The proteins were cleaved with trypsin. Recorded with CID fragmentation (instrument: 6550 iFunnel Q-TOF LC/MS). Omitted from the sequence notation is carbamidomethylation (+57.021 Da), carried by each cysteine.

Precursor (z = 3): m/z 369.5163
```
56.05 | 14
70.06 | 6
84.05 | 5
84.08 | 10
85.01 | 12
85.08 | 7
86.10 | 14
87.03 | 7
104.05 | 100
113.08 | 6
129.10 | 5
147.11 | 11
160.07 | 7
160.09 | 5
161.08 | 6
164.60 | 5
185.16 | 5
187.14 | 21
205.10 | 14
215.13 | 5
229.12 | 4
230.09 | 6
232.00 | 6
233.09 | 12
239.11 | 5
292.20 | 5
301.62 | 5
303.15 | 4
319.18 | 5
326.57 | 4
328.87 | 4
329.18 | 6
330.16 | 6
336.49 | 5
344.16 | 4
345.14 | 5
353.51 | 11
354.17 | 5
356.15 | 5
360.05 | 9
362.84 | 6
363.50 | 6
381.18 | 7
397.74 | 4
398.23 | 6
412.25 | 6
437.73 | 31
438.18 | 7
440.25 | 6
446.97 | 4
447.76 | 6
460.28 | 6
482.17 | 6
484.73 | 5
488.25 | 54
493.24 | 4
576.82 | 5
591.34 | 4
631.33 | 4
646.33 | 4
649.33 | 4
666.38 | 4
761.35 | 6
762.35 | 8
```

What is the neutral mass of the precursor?
With 1.00728 as the proton mass, (m/z − 1.00728) × 3 = 1105.527 Da.

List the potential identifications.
{"MTLDFHTNK": 0.95}

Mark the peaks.
imm(K-NH3) at 84.08 | imm(L/I) at 86.10 | imm(M) at 104.05 | y1+ at 147.11 | a2+ at 205.10 | int. LD at 229.12 | b2+ at 233.09 | p-H2O+++ at 363.50 | y6++ at 381.18 | y7++ at 437.73 | y8++ at 488.25 | y5+ at 646.33 | y6+ at 761.35

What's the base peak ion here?
The peak at m/z 104.05 belongs to imm(M), i.e. the immonium ion of methionine.

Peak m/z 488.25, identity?
m/z 488.25: y8++, the last 8 residues (TLDFHTNK), charge 2+.

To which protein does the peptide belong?
40S ribosomal protein S17-4 (L484_027227, W9S189, Morus notabilis), residues 24 to 32.